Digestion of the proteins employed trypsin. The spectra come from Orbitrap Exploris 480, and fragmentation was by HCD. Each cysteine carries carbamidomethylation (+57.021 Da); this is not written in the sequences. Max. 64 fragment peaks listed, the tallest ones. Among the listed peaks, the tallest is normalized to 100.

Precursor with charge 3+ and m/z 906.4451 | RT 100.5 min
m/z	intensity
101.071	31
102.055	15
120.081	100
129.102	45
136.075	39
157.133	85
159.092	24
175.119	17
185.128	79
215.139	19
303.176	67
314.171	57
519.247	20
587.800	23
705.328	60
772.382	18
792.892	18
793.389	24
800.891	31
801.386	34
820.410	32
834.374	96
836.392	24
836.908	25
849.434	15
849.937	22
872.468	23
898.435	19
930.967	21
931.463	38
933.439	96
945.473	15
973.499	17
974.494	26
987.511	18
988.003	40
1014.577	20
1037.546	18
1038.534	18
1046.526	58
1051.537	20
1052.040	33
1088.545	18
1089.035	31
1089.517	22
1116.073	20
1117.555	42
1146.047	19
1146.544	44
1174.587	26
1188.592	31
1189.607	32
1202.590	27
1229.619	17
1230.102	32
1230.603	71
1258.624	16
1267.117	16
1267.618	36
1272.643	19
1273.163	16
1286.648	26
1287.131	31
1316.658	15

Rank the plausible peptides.
AIELDTESDGKELQAALVEWTDQR - high

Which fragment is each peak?
imm. Q at 101.071; imm. E at 102.055; a2 at 157.133; imm. W at 159.092; y1 at 175.119; b2 at 185.128; y2 at 303.176; b3 at 314.171; y4 at 519.247; y5 at 705.328; b7 at 772.382; b15++ at 800.891; b15++ iso1 at 801.386; y6 at 834.374; b16++ at 836.392; y15++ at 872.468; y7 at 933.439; y17++ at 973.499; y8 at 1046.526; y19++ at 1088.545; y9 at 1117.555; y20++ at 1146.047; y20++ iso1 at 1146.544; y10 at 1188.592; y21++ at 1202.590; y22++ at 1267.117; y22++ iso1 at 1267.618; y11 at 1316.658

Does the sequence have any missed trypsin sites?
Missed sites: 1, after K11.

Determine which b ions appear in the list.
b2, b3, b7, b15 and b16.

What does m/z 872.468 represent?
m/z 872.468 is labelled y15++, which refers to the last 15 residues (GKELQAALVEWTDQR), charge 2+.

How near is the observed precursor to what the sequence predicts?
The mass error is -2.1 ppm, as the calculated m/z is 906.4470.